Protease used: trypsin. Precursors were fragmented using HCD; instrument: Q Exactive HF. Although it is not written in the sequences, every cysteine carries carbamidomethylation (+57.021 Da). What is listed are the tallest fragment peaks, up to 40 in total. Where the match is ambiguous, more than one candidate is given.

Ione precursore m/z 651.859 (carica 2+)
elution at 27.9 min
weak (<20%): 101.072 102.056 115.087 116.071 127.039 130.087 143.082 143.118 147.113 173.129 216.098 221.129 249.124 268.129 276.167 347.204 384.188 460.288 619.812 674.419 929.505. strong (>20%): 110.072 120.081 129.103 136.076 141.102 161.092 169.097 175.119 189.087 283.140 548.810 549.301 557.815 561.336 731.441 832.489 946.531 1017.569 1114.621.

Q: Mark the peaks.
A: y1 +R at 175.119, y2 +T at 276.167, y3 +A at 347.204, y4 +L at 460.288, y5 +T at 561.336, y6 +L at 674.419, y7 +G at 731.441, y8 +T at 832.489, y9 +N at 946.531, y10 +A at 1017.569, y11 +P at 1114.621, y11^2+ at 557.815, b2 +TS at 189.087, y9-NH3 at 929.505, y11-H2O^2+ at 548.810, y11-NH3^2+ at 549.301, b3-H2O at 268.129, a2 at 161.092, int PA-CO at 141.102, int PA at 169.097, int NT at 216.098, int PAN at 283.140, int PANT at 384.188

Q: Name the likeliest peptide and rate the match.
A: TSPANTGLTLATR
Reliability: very high, 99%
Alternatives: n/a

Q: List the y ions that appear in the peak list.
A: y1, y2, y3, y4, y5, y6, y7, y8, y9, y10 and y11.